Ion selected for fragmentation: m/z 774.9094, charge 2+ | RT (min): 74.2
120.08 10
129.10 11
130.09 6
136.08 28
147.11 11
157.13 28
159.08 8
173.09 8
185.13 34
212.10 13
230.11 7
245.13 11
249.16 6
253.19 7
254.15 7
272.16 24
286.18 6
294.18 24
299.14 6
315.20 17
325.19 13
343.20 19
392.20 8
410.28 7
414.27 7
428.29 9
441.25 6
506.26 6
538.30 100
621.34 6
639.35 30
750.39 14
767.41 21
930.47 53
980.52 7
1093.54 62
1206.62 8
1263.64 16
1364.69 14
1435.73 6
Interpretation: IATGLYYQTPFFK - firm
Precursor error: +1.2 ppm | Share of listed intensity explained: 92% | Bond coverage: 12 of 12 | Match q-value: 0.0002 | Source protein: TonB-dependent receptor domain protein (PBR_1931, D8DWA3) | Taxon: Segatella baroniae
Peak assignments: 538.30 = y_4 | 1093.54 = y_8 | 930.47 = y_7 | 185.13 = b_2 | 639.35 = y_5 | 136.08 = imm(Y) | 157.13 = a_2 | 294.18 = y_2 | 272.16 = internal TGL | 767.41 = y_6 | 343.20 = b_4 | 315.20 = a_4 | 1263.64 = y_10 | 1364.69 = y_11 | 750.39 = y_6-NH3 | 212.10 = internal QT-H2O | 325.19 = b_4-H2O | 147.11 = y_1 | 129.10 = y_1-H2O | 245.13 = internal PF | 120.08 = imm(F) | 1206.62 = y_9 | 173.09 = internal AT | 392.20 = internal PFF | 159.08 = internal TG | 230.11 = internal QT | 254.15 = internal TGL-H2O | 286.18 = b_3 | 441.25 = y_3 | 130.09 = y_1-NH3 | 621.34 = y_5-H2O | 1435.73 = y_12

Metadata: The material is from Segatella baroniae B14. Sample conditions: strain: B14; material: cells; medium: M2-B. enzyme=trypsin. How were the spectra acquired? On Q Exactive HF, using HCD.